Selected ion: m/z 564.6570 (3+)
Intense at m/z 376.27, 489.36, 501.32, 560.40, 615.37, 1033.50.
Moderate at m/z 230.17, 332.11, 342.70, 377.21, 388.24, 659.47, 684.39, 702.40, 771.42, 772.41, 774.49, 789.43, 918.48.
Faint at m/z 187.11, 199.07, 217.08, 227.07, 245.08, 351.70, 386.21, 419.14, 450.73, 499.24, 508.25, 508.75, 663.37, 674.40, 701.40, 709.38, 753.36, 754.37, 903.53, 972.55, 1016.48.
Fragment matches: 199.07 (internal SE-H2O) | 217.08 (internal SE) | 227.07 (internal ED-H2O) | 230.17 (whole tag) | 245.08 (internal ED) | 332.11 (internal SED) | 376.27 (y1) | 388.24 (b2) | 419.14 (internal SSED) | 489.36 (y2) | 501.32 (b3) | 560.40 (y3) | 615.37 (b4) | 659.47 (y4) | 674.40 (a5) | 684.39 (b5-H2O) | 702.40 (b5) | 771.42 (b6-H2O) | 774.49 (y5) | 789.43 (b6) | 903.53 (y6) | 918.48 (b7) | 972.55 (y7-H2O) | 1016.48 (b8-NH3) | 1033.50 (b8)
Hits:
1. [+229.1629]-SALNSSEDVALK[+229.1629] (prob. 0.99)
Mods: a TMT 6/10/11-plex tag on the N-terminus and a TMT 6/10/11-plex tag on K12; Theoretical neutral mass: 1690.9507 Da; Neutral mass: 1690.949 Da; Order not shown by the fragments: S1-A2

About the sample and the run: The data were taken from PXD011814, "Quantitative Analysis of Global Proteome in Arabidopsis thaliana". Species: Arabidopsis thaliana. Sample conditions: material: seedling. The proteins were cleaved with trypsin. Acquired on Q Exactive with HCD.